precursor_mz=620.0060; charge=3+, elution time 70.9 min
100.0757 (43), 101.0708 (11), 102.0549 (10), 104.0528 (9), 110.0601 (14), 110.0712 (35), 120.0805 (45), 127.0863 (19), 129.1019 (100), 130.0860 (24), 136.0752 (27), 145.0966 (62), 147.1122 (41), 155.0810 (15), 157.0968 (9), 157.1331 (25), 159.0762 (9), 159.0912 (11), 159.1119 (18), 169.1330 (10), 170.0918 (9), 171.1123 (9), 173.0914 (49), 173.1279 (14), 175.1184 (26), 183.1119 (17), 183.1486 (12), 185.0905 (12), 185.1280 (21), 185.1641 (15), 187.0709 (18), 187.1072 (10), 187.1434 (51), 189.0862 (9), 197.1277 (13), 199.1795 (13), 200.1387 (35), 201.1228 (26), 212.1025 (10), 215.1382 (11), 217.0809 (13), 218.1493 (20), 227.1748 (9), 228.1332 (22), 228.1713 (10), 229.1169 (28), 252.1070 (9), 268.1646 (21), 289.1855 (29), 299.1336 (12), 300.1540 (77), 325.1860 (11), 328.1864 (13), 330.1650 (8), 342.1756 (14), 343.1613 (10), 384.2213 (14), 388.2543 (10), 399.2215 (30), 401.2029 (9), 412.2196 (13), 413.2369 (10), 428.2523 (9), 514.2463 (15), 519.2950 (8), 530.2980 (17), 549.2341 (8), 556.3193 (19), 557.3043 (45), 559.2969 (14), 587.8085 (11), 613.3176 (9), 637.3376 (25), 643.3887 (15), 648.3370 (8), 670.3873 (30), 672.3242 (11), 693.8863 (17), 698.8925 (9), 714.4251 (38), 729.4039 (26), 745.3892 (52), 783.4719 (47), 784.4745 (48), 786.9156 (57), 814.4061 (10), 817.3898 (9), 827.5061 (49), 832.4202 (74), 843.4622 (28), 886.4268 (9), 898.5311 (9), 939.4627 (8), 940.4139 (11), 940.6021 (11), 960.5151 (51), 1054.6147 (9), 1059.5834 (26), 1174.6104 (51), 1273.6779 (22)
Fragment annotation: 147.1122 is y1 +K, 218.1493 is y2 +A, 289.1855 is y3 +A, 145.0966 is y3 2+, 388.2543 is y4 +V, 519.2950 is y5 +M, 648.3370 is y6 +E, 745.3892 is y7 +P, 832.4202 is y8 +S, 960.5151 is y9 +K, 1059.5834 is y10 +V, 530.2980 is y10 2+, 1174.6104 is y11 +D, 587.8085 is y11 2+, 1273.6779 is y12 +V, 637.3376 is y12 2+, 693.8863 is y13 2+ +L, 729.4039 is y14 2+ +A, 786.9156 is y15 2+ +D, 843.4622 is y16 2+ +I, 173.0914 is b2 +AT, 401.2029 is b4 +ID, 557.3043 is b11 2+, 129.1019 is y1-H2O, 130.0860 is y1-NH3, 200.1387 is y2-H2O, 201.1228 is y2-NH3, 814.4061 is y8-H2O, 155.0810 is b2-H2O, 268.1646 is b3-H2O, 300.1540 is int IDA, 328.1864 is int LVD, 330.1650 is int TID, 399.2215 is int DALV, 413.2369 is int IDAL, 102.0549 is imm. E, 104.0528 is imm. M
Peptide call: ATIDALVDVKSPEMVAAK
Match confidence: near certain
Modifications: none; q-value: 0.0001; Protein match: Small ribosomal subunit protein uS5 (rpsE, Q9KP01); Location: 140-157; Neutral mass: 1856.996 Da; Residues whose order the peaks leave open: A1-T2

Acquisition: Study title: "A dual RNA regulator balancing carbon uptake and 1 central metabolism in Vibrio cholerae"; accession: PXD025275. Sampled organism(s): Vibrio cholerae O1 biovar El Tor str. N16961. The sample: material: cell lysate immunoprecipitate; genotype: wild type with SPA-tagged vcdP over-expression plasmid; treatment: anti-FLAG pull-down; medium: LB; time: mid-log phase. Digestion was done with trypsin. How were the spectra acquired? On Q Exactive Plus, using HCD.